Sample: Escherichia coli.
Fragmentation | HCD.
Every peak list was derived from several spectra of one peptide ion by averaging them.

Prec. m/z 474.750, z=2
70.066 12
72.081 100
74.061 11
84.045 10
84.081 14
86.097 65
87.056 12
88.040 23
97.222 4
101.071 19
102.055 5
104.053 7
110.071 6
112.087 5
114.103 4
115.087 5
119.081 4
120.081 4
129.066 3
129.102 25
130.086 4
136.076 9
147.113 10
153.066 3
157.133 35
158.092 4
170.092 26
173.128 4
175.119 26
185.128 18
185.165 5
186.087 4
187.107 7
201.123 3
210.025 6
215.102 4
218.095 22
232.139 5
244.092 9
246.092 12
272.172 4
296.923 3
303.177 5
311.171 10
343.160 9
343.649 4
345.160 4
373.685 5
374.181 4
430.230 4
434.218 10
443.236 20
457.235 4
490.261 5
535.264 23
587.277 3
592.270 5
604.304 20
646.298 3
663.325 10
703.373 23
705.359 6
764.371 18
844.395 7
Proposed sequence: ALTQTMAGR
Chance of being right: 99%
Elemental formula: C38H69N13O13S
Calculated monoisotopic mass: 947.4859 Da
Intensity explained: 37%
Source protein: Probable multidrug ABC transporter ATP-binding protein YbhF (ybhF, P0A9U1)
Position in protein: 223-231
Order not fixed by the main ion series: A1-L2
Interpreted peaks:
* 86.097 = L/I immonium
* 157.133 = a2
* 175.119 = y1
* 535.264 = y5
* 101.071 = Q immonium
* 764.371 = y7
* 185.128 = b2
* 74.061 = T immonium
* 434.218 = y4
* 663.325 = y6
* 84.045 = Q-NH3 immonium
* 104.053 = M immonium
* 373.685 = y7-H2O++
* 303.177 = y3
* 112.087 = R-NH3 immonium
* 232.139 = y2
* 158.092 = y1-NH3
* 430.230 = y8-H2O++
* 374.181 = y7-H2O++ M+1